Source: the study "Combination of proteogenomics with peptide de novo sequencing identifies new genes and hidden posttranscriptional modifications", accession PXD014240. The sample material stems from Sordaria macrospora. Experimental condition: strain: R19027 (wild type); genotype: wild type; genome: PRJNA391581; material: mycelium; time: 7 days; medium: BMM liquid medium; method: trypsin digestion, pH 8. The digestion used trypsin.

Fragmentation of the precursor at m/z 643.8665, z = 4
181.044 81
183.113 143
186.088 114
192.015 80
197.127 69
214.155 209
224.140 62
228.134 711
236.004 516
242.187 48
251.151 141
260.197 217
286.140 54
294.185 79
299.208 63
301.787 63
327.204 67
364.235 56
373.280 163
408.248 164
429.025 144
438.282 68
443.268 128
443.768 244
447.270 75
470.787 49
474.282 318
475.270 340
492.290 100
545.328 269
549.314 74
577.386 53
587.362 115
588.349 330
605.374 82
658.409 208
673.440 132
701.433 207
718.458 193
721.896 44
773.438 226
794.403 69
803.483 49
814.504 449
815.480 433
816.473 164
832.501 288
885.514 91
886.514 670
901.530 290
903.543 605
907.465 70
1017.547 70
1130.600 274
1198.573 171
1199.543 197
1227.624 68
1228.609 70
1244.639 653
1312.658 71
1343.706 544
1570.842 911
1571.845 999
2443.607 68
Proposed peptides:
* QIIHLINAVGAVVNNDKDIGDLLK - high, 99%
Mods: none
Chemical formula: C114H194N32O35
Theoretical neutral mass: 2571.4384 Da
Precursor mass error: -0.6 ppm
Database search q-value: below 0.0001
Species: Sordaria macrospora
Precursor neutral mass: 2571.437 Da
Residues the ladder does not order: Q1-H4, G10-A11, N15-D16, G20-D21, L23-K24
Peak identities:
181.044 81 unassigned
183.113 143 unassigned
186.088 114 NA internal
192.015 80 unassigned
197.127 69 unassigned
214.155 209 a2
224.140 62 b2-H2O
228.134 711 IN internal
236.004 516 unassigned
242.187 48 y2-H2O
251.151 141 IH internal
260.197 217 y2
286.140 54 DIG internal
294.185 79 b5-H2O++
299.208 63 unassigned
301.787 63 unassigned
327.204 67 VGAV internal
364.235 56 IIH internal
373.280 163 y3
408.248 164 unassigned
429.025 144 unassigned
438.282 68 unassigned
443.268 128 b8-H2O++
443.768 244 unassigned
447.270 75 unassigned
470.787 49 unassigned
474.282 318 b4-H2O
475.270 340 b4-NH3
492.290 100 b4
545.328 269 y5
549.314 74 unassigned
577.386 53 unassigned
587.362 115 b5-H2O
588.349 330 b5-NH3
605.374 82 b5
658.409 208 y6
673.440 132 unassigned
701.433 207 b6-NH3
718.458 193 b6
721.896 44 y13++
773.438 226 y7
794.403 69 unassigned
803.483 49 unassigned
814.504 449 unassigned
815.480 433 unassigned
816.473 164 unassigned
832.501 288 b7
885.514 91 unassigned
886.514 670 b8-NH3
901.530 290 y8
903.543 605 b8
907.465 70 unassigned
1017.547 70 unassigned
1130.600 274 y10
1198.573 171 unassigned
1199.543 197 unassigned
1227.624 68 y11-NH3
1228.609 70 unassigned
1244.639 653 y11
1312.658 71 unassigned
1343.706 544 y12
1570.842 911 y15
1571.845 999 y15 M+1
2443.607 68 unassigned